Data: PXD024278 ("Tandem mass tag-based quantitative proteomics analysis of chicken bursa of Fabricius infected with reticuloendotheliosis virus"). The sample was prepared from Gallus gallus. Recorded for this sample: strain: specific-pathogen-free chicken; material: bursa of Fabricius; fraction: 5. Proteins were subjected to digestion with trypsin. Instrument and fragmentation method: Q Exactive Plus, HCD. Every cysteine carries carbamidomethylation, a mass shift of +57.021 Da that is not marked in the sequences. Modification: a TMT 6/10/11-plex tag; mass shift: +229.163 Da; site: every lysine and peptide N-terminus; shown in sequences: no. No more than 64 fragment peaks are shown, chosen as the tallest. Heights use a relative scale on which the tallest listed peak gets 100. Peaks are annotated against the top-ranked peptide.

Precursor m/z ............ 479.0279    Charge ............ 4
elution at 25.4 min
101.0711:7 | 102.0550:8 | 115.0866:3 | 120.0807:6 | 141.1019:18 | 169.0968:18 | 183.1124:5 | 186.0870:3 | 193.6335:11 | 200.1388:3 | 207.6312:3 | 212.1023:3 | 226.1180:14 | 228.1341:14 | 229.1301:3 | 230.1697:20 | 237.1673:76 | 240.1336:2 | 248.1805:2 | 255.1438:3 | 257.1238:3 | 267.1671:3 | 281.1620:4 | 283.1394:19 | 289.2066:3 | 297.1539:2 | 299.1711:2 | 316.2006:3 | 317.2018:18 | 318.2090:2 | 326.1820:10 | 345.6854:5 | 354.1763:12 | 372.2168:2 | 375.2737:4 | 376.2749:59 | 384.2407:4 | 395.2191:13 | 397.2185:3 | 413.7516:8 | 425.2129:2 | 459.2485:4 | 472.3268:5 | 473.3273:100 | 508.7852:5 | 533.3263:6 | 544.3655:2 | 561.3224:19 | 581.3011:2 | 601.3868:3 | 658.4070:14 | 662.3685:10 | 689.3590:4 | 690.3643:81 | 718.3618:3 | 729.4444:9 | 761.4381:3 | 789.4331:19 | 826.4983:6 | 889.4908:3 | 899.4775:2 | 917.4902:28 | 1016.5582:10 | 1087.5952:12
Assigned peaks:
101.0711,imm(Q)
102.0550,imm(E)
120.0807,imm(F)
141.1019,int AP-CO
169.0968,int AP
186.0870,int AGG
200.1388,int VQ-CO
226.1180,int PAG
228.1341,int VQ
230.1697,whole tag
237.1673,y(2) 2+
240.1336,int APA
257.1238,int AGGA
283.1394,int PAGG
289.2066,a(1)
297.1539,int APAG
299.1711,int QVA
317.2018,b(1)
354.1763,int PAGGA
376.2749,y(1)
413.7516,y(7) 2+
473.3273,y(2)
533.3263,a(3)
544.3655,y(3)
561.3224,b(3)
601.3868,y(4)
658.4070,y(5)
662.3685,a(4)
690.3643,b(4)
729.4444,y(6)
761.4381,a(5)
789.4331,b(5)
826.4983,y(7)
889.4908,a(6)
899.4775,b(6)-H2O
917.4902,b(6)
1016.5582,b(7)
1087.5952,b(8)
Best candidate: SPFEVQVAPAGGAPK (prob. 99%)
Modifications: only the fixed ones
Formula: C82[13C]8H143N19[15N]2O24
Matched intensity: 86%
Cleavages seen: 13 of 14
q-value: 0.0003
Source protein: Filamin (Q90WF1)
Protein's organism: Gallus gallus
Observed mass: 1912.082 Da
Residues the ladder does not order: P2-F3